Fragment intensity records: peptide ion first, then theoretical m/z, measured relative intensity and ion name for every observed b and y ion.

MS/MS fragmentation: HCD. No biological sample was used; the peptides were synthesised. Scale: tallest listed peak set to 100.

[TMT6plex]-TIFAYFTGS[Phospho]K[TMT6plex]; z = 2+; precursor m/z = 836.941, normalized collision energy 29
'331.22': 45 [b1] / '376.28': 100 [y1] /
'444.30': 67 [b2] / '591.37': 67 [b3] /
'662.41': 64 [b4] / '701.34': 16 [y4] /
'825.47': 76 [b5] / '848.41': 14 [y5] /
'972.54': 31 [b6] / '1011.47': 14 [y6] /
'1073.59': 26 [b7] / '1082.51': 13 [y7] /
'1130.61': 15 [b8]

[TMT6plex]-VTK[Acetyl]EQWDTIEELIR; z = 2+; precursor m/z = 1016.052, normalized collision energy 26
'175.12': 44 [y1] / '329.24': 83 [b1] /
'401.29': 19 [y3] / '430.29': 20 [b2] /
'530.33': 41 [y4] / '600.39': 42 [b3] /
'630.33': 15 [b8(2+)] / '659.37': 13 [y5] /
'729.43': 48 [b4] / '751.39': 11 [b10(2+)] /
'857.49': 31 [b5] / '873.50': 100 [y7] /
'988.53': 34 [y8] / '1043.57': 16 [b6] /
'1158.60': 56 [b7] / '1174.61': 17 [y9] /
'1302.67': 19 [y10] / '1431.71': 17 [y11] /
'1501.77': 10 [b10]

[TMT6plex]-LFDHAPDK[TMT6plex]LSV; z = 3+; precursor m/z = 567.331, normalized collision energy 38
'205.12': 3 [y2] / '343.25': 5 [b1] /
'371.71': 72 [b4(2+)] / '407.23': 11 [b5(2+)] /
'444.27': 8 [y6(2+)] / '479.79': 1 [y7(2+)] /
'490.32': 5 [b2] / '513.27': 2 [b7(2+)] /
'548.32': 1 [y8(2+)] / '605.35': 100 [b3] /
'675.46': 11 [y4] / '742.41': 14 [b4] /
'790.49': 5 [y5] / '813.45': 6 [b5] /
'887.54': 37 [y6] / '958.58': 4 [y7]

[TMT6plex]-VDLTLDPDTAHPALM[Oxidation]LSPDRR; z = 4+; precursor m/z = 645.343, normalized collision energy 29
'166.11': 18 [y2(2+)] / '175.12': 4 [y1] /
'329.24': 1 [b1] / '331.22': 7 [y2] /
'436.90': 5 [y11(3+)] / '444.27': 8 [b2] /
'494.26': 8 [y13(3+)] / '543.30': 4 [y4] /
'557.35': 19 [b3] / '564.95': 100 [y15(3+)] /
'586.32': 51 [y10(2+)] / '603.30': 10 [y16(3+)] /
'654.85': 19 [y11(2+)] / '658.40': 48 [b4] /
'690.36': 13 [y12(2+)] / '704.37': 6 [b11(2+)] /
'740.89': 21 [y13(2+)] / '771.48': 15 [b5] /
'798.40': 15 [y14(2+)] / '846.93': 61 [y15(2+)] /
'886.51': 86 [b6] / '904.44': 11 [y16(2+)] /
'960.98': 2 [y17(2+)] / '1098.59': 5 [b8] /
'1124.57': 4 [b19(2+)] / '1125.56': 4 [y20(2+)] /
'1270.67': 5 [b10]

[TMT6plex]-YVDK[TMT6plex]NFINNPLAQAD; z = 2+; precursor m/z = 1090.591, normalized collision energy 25
'134.04': 2 [y1] / '333.14': 5 [y3] /
'393.23': 4 [b1] / '404.18': 2 [y4] /
'492.30': 3 [b2] / '607.33': 20 [b3] /
'614.31': 28 [y6] / '669.89': 3 [b7(2+)] /
'726.92': 5 [b8(2+)] / '728.36': 5 [y7] /
'783.94': 34 [b9(2+)] / '832.46': 15 [b10(2+)] /
'842.40': 3 [y8] / '889.01': 66 [b11(2+)] /
'924.52': 88 [b12(2+)] / '955.48': 2 [y9] /
'964.59': 4 [b4] / '988.55': 100 [b13(2+)] /
'1024.07': 73 [b14(2+)] / '1078.63': 2 [b5] /
'1225.70': 4 [b6] / '1338.78': 8 [b7] /
'1452.83': 7 [b8] / '1566.87': 14 [b9] /
'1573.85': 6 [y12] / '1848.04': 2 [b12]

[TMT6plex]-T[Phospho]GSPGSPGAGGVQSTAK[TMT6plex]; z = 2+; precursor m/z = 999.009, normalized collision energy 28
'376.28': 44 [y1] / '411.18': 67 [b1] /
'548.36': 20 [y3] / '555.24': 89 [b3] /
'601.34': 13 [y11(2+)] / '635.39': 15 [y4] /
'652.29': 12 [b4] / '721.89': 25 [y14(2+)] /
'763.45': 17 [y5] / '796.34': 28 [b6] /
'919.54': 9 [y7] / '976.56': 30 [y8] /
'1021.46': 13 [b9] / '1047.60': 10 [y9] /
'1104.62': 12 [y10] / '1201.67': 100 [y11] /
'1345.73': 13 [y13] / '1442.78': 89 [y14] /
'1586.83': 50 [y16]

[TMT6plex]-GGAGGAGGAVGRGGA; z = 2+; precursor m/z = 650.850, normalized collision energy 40
'204.10': 13 [y3] / '287.19': 18 [b1] /
'344.21': 27 [b2] / '360.20': 6 [y4] /
'415.25': 20 [b3] / '417.22': 15 [y5] /
'472.27': 16 [b4] / '516.29': 9 [y6] /
'529.29': 22 [b5] / '549.30': 22 [b12(2+)] /
'600.33': 28 [b6] / '644.35': 9 [y8] /
'657.35': 15 [b7] / '701.37': 16 [y9] /
'714.37': 72 [b8] / '772.41': 7 [y10] /
'785.41': 100 [b9] / '884.48': 25 [b10] /
'886.45': 21 [y12] / '941.50': 14 [b11] /
'957.49': 14 [y13] / '1014.51': 13 [y14]